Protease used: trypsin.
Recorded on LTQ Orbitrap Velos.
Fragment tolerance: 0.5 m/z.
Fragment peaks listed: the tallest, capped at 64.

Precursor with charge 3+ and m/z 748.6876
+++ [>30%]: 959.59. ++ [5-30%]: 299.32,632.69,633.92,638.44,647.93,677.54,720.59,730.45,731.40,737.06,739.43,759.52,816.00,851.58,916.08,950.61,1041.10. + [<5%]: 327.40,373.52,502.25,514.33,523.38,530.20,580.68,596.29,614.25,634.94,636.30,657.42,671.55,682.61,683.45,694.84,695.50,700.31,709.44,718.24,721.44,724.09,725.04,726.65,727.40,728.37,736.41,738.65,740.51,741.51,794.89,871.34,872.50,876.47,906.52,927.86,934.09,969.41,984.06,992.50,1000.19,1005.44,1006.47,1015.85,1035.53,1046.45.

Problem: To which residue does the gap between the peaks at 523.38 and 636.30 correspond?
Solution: The observed gap, 112.92, agrees with the residue mass of leucine or isoleucine (L/I), 113.08.

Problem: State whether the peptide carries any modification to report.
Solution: No, none to report.

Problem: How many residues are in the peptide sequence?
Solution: The peptide is 19 residues long.

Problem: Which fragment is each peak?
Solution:
* 523.38 = y4
* 636.30 = y5 +L
* 872.50 = y7 +HV
* 638.44 = y11(2+)
* 759.52 = y13(2+) +EL
* 816.00 = y14(2+) +I
* 851.58 = y15(2+) +A
* 916.08 = y16(2+) +E
* 959.59 = y17(2+) +S
* 1041.10 = y18(2+) +Y
* 614.25 = b5
* 727.40 = b6 +I
* 1035.53 = b18(2+)
* 950.61 = y17-H2O(2+)
* 596.29 = b5-H2O

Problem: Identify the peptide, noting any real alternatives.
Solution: YYSEAIELDSSNHVLFSNR
Probability: 99%
Other possibilities: none in contention

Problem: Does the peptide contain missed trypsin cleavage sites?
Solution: Zero missed sites.

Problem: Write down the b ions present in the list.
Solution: b5, b6 and b18.

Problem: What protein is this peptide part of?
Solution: Stress-induced-phosphoprotein 1 (BEMITA_LOCUS11563, A0A9P0CD75), residues 31 to 49.

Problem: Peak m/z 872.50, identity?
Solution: The signal at m/z 872.50 corresponds to y7, namely the last 7 residues (HVLFSNR), charge 1+.